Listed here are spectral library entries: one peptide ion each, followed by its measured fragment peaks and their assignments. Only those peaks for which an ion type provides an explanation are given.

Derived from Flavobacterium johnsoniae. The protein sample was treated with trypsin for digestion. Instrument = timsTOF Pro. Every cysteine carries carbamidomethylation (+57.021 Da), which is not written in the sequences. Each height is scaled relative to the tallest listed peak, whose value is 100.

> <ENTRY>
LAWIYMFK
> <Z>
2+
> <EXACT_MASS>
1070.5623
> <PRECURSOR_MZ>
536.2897
m/z  rel. int.  label
230.130  4.12  int(AW-CO)
258.121  7.48  int(AW)
277.150  6.73  y2-NH3
294.182  26.73  y2
295.113  6.30  int(YM)
343.216  5.47  a3
371.207  13.88  b3
425.225  13.45  y3
444.225  5.72  y6++
463.231  15.89  int(WIY)
555.259  4.29  int(IYMF)
588.283  74.27  y4
701.366  87.79  y5
887.449  100.00  y6
958.486  23.46  y7
//
Probability: 99%

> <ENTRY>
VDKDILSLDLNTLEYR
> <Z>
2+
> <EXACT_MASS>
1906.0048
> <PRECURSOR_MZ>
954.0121
m/z  rel. int.  label
458.219  1.43  b4
467.224  1.10  y3
571.310  7.75  b5
664.333  1.10  y5-NH3
684.394  6.20  b6
771.433  4.38  b7
778.379  3.66  y6-NH3
795.401  1.54  y6
904.476  1.13  y15++
945.014  1.23  p-H2O++
1023.504  2.82  y8
1024.513  3.34  y8 iso1
1907.016  100.00  p
//
Probability: 99%

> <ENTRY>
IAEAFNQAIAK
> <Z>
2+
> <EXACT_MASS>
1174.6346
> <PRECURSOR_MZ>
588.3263
m/z  rel. int.  label
402.269  17.90  y4
530.335  27.15  y5
627.343  12.78  y6-NH3
644.372  100.00  y6
791.437  96.14  y7
862.480  54.00  y8
991.523  62.30  y9
//
Probability: 99%

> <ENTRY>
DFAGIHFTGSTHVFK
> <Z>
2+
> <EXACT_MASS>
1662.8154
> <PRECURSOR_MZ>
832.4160
m/z  rel. int.  label
294.178  2.29  y2
334.139  1.11  b3
391.162  3.45  b4
476.251  1.11  a5
504.245  2.48  b5
580.795  1.31  y10++
641.303  4.14  b6
759.361  1.31  b14++
774.899  1.38  y14++
775.405  2.85  y7
788.370  2.39  b7
876.457  1.66  y8
877.456  1.73  y8 iso1
889.423  1.68  b8
1023.528  3.28  y9
1134.524  1.53  b11
1160.584  3.53  y10
1271.585  3.34  b12
1273.660  1.11  y11
1330.695  3.94  y12
1370.650  5.95  b13
1401.742  2.13  y13
1663.824  100.00  p
//
Probability: 99%